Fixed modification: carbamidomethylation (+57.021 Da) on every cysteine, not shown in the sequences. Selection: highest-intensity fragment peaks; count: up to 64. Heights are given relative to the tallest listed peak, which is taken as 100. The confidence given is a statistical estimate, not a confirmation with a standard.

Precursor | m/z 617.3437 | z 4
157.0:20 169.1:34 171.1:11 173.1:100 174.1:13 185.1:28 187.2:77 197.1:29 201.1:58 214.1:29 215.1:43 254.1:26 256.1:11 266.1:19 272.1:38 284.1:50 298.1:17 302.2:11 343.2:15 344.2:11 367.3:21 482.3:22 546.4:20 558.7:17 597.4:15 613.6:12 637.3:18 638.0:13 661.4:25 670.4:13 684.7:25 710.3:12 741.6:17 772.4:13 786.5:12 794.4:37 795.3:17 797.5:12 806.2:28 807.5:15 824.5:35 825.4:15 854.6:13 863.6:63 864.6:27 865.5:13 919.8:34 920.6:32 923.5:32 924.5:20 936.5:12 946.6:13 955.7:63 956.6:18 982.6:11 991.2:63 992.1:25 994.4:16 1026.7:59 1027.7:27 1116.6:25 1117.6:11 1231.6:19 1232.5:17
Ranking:
1. LTSLAAALDENK(+8)DGK(+8)VNIDDLVK(+8) | 99%
Calculated monoisotopic mass: 2465.3439 Da
Explained intensity: 51%
Bond coverage: 18 of 22
From protein: Mitochondrial proton/calcium exchanger protein (LETM1, O95202)
Neutral mass: 2465.346 Da
Residues the ladder does not order: L1-T2, N11-K12, G14-K15, V22-K23
Peaks accounted for: 254.1: y2; 367.3: y3; 482.3: y4; 597.4: y5; 710.3: y6; 824.5: y7; 923.5: y8; 1116.6: y10; 1231.6: y11; 741.6: y13²⁺; 806.2: y14²⁺; 863.6: y15²⁺; 919.8: y16²⁺; 955.7: y17²⁺; 991.2: y18²⁺; 1026.7: y19²⁺; 215.1: b2; 302.2: b3; 772.4: b15²⁺; 946.6: y17-H2O²⁺; 197.1: b2-H2O; 284.1: b3-H2O; 187.2: a2; 684.7: y19³⁺ or y12²⁺; 825.4: y7 13C; 924.5: y8 13C; 1117.6: y10 13C; 1232.5: y11 13C

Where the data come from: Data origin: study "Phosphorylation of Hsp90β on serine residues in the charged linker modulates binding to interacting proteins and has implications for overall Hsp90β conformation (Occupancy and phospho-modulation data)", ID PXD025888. Sample organism: Homo sapiens. The mass spectrometer was Orbitrap Fusion. Fragments were measured at unit resolution, so match them within 0.5 m/z.